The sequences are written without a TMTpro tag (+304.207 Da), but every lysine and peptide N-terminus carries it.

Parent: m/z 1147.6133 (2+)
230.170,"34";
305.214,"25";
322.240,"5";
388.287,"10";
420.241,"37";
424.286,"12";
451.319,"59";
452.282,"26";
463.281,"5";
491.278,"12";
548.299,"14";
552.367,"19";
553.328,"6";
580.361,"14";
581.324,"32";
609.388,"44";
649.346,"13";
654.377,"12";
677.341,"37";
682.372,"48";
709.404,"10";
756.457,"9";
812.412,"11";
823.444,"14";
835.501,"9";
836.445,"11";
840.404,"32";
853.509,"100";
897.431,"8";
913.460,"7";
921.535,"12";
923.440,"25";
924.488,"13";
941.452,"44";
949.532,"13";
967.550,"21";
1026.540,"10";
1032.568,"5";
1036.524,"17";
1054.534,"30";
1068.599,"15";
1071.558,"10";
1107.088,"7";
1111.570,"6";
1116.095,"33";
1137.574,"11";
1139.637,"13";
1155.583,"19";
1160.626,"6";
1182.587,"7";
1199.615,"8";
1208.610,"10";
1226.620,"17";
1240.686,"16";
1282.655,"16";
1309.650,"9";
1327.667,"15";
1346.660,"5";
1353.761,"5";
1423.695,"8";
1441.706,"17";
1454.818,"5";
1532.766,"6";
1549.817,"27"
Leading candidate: DAGEYTITATNPFGTK
Confidence: 99%
Alternative assignments: -
Mods: only the fixed ones
Monoisotopic mass: 2293.2087 Da
Precursor mass error: +1.4 ppm
Intensity explained: 65%
Bonds covered: 15 of 15
Protein match: Titin (Ttn, A2ASS6)
Location: 22235-22250
Organism: Mus musculus
Observed mass: 2293.212 Da
Order not fixed by the main ion series: none
Peaks accounted for: 305.21 -> whole tag, 420.24 -> b1, 451.32 -> y1, 463.28 -> a2, 491.28 -> b2, 548.30 -> b3, 552.37 -> y2, 609.39 -> y3, 649.35 -> a4, 677.34 -> b4, 756.46 -> y4, 812.41 -> a5, 835.50 -> y5-H2O, 840.40 -> b5, 853.51 -> y5, 913.46 -> a6, 923.44 -> b6-H2O, 941.45 -> b6, 949.53 -> y6-H2O, 967.55 -> y6, 1026.54 -> a7, 1036.52 -> b7-H2O, 1054.53 -> b7, 1068.60 -> y7, 1137.57 -> b8-H2O, 1139.64 -> y8, 1155.58 -> b8, 1208.61 -> b9-H2O, 1226.62 -> b9, 1240.69 -> y9, 1309.65 -> b10-H2O, 1327.67 -> b10, 1353.76 -> y10, 1423.70 -> b11-H2O, 1441.71 -> b11, 1454.82 -> y11

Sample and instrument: Source species: Mus musculus. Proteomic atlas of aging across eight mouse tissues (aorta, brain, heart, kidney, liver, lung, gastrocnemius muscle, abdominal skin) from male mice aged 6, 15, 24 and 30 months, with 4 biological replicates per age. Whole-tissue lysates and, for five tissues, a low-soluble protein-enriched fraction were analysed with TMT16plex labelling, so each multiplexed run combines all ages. Conditions of this sample: strain: C57BL/6J; genotype: wild type; mixed in run: ages 6, 15, 24 and 30 months. Cleavage enzyme: trypsin. The instrument used was Orbitrap Fusion Lumos.